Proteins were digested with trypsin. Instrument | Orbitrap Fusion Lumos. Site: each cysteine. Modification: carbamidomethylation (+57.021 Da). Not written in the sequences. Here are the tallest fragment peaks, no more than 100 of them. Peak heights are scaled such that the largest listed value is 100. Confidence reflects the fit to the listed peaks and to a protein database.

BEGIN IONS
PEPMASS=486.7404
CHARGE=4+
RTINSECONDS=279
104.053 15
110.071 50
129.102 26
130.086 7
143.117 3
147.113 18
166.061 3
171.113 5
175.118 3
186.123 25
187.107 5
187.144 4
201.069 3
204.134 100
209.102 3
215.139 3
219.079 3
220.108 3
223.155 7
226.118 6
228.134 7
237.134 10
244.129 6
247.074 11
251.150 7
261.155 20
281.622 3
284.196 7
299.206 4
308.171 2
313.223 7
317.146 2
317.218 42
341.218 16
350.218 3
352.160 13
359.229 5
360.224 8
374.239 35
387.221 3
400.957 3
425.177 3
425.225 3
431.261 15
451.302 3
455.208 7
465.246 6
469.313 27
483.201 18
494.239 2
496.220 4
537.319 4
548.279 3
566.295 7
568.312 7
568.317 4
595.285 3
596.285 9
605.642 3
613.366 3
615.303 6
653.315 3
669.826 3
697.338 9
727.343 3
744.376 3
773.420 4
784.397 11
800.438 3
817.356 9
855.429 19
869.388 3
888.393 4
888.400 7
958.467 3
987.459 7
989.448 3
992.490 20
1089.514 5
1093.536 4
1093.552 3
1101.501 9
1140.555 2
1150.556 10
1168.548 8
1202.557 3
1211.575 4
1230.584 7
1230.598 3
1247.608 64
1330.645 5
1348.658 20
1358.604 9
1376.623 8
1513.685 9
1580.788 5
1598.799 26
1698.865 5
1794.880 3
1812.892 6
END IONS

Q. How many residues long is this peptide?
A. 18 amino acid residues.

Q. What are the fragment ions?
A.
* 147.113 = y1 +K
* 261.155 = y2 +N
* 360.224 = y3 +V
* 431.261 = y4 +A
* 568.317 = y5 +H
* 784.397 = y7 +SE
* 855.429 = y8 +A
* 992.490 = y9 +H
* 1093.536 = y10 +T
* 1150.556 = y11 +G
* 1348.658 = y13 +TP
* 1598.799 = y15 +HI
* 425.225 = y16⁴⁺ +V
* 1812.892 = y17 +D
* 247.074 = b2 +MD
* 483.201 = b4 +VH
* 596.285 = b5 +I
* 697.338 = b6 +T
* 1089.514 = b10
* 1376.623 = b13 +ASE
* 1513.685 = b14 +H
* 129.102 = y1-H2O
* 130.086 = y1-NH3
* 244.129 = y2-NH3
* 1230.584 = y12-NH3
* 615.303 = y12-H2O²⁺
* 1330.645 = y13-H2O
* 1580.788 = y15-H2O
* 1794.880 = y17-H2O
* 1358.604 = b13-H2O
* 219.079 = a2
* 455.208 = a4
* 143.117 = int AV-CO
* 171.113 = int AV
* 187.144 = int IT-CO
* 209.102 = int HA
* 215.139 = int IT
* 223.155 = int HI-CO
* 237.134 = int VH
* 251.150 = int HI
* 308.171 = int HAV
* 350.218 = int VHI
* 352.160 = int DVH
* 425.177 = int HASE
* 465.246 = int DVHI
* 104.053 = imm M
* 110.071 = imm H

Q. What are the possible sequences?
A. MDVHITPGTHASEHAVNK
Confidence: confident, 99%